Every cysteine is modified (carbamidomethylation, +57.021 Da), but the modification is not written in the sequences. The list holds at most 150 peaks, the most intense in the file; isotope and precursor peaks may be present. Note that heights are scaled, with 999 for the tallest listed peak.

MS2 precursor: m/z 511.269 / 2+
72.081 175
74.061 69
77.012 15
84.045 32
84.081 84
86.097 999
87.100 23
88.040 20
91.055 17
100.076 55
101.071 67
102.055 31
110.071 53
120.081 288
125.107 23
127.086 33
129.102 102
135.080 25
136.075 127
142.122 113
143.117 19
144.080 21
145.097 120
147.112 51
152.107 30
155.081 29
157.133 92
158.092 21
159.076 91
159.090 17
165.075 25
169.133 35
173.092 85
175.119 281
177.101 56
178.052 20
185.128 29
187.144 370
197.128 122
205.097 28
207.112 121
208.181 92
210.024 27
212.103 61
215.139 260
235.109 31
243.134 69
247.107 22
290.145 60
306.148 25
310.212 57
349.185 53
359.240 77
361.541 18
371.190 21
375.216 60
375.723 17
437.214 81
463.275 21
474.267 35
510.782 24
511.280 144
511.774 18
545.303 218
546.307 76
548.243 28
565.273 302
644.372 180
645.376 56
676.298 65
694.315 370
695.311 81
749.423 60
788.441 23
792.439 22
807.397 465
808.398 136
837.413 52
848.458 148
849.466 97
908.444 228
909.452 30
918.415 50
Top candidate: LTLEQFDR
Chance of being right: 99%
Lower-ranked matches: none close
Chemical formula: C45H72N12O15
Intensity explained: 56%
Protein: DUF402 domain-containing protein (RAM_11090, A0A9R0U7K4)
Protein's organism: Amycolatopsis mediterranei
Neutral mass: 1020.523 Da
Peak annotations:
74.06,Imm-T
84.05,Imm-E-H2O
86.10,Imm-L/I
87.10,Imm-L/I iso1
88.04,Imm-D
101.07,Imm-Q
102.06,Imm-E
120.08,Imm-F
158.09,y1-NH3
175.12,y1
187.14,a2
197.13,b2-H2O
215.14,b2
243.13,internal-LE
290.15,y2
310.21,b3-H2O
371.19,internal-LEQ
437.21,y3
548.24,y4-NH3
565.27,y4
676.30,y5-H2O
694.32,y5
807.40,y6
808.40,y6 iso1
908.44,y7
909.45,y7 iso1

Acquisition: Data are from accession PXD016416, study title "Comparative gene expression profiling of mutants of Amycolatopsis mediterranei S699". Sample species: Amycolatopsis mediterranei S699. Experimental condition: material: cells. Protease for the digest: trypsin. The instrument used was Q Exactive.